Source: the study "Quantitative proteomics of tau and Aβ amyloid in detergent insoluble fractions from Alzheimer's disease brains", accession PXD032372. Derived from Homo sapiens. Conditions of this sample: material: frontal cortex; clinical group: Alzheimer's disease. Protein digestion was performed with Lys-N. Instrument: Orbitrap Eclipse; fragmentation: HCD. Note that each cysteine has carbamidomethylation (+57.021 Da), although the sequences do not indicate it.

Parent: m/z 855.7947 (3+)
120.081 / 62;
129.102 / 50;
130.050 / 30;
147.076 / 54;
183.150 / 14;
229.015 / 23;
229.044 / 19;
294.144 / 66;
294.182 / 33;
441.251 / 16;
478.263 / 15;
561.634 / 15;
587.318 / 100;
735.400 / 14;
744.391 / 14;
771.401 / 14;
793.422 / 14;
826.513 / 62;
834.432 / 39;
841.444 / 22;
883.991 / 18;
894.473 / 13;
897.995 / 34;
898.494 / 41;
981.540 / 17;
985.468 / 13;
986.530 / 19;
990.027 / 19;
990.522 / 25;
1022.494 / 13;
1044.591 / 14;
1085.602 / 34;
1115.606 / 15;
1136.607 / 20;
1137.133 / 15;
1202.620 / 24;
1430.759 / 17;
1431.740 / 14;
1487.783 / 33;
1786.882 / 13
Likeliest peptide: KVSVTAREDVPTFGPPLPSPPVFQ, probability 90%
Mods: none | Chemical formula: C119H185N29O34 | Error: -0.6 ppm | Share of listed intensity explained: 64% | Protein's organism: Homo sapiens | Observed mass: 2564.362 Da
Peak assignments:
120.081 / 62 immonium F;
129.102 / 50 ?;
130.050 / 30 y1-NH3;
147.076 / 54 y1;
183.150 / 14 ?;
229.015 / 23 ?;
229.044 / 19 ?;
294.144 / 66 y2;
294.182 / 33 internal PPV;
441.251 / 16 internal PPVF;
478.263 / 15 internal PSPPV;
561.634 / 15 ?;
587.318 / 100 y5;
735.400 / 14 b14-H2O 2+;
744.391 / 14 b14 2+;
771.401 / 14 y7;
793.422 / 14 ?;
826.513 / 62 ?;
834.432 / 39 ?;
841.444 / 22 b16 2+;
883.991 / 18 ?;
894.473 / 13 ?;
897.995 / 34 b17 2+;
898.494 / 41 b17 2+ 13C;
981.540 / 17 y9;
985.468 / 13 ?;
986.530 / 19 b9;
990.027 / 19 b19 2+;
990.522 / 25 y18 2+;
1022.494 / 13 ?;
1044.591 / 14 ?;
1085.602 / 34 b10;
1115.606 / 15 ?;
1136.607 / 20 b22 2+;
1137.133 / 15 ?;
1202.620 / 24 ?;
1430.759 / 17 b13;
1431.740 / 14 ?;
1487.783 / 33 b14;
1786.882 / 13 ?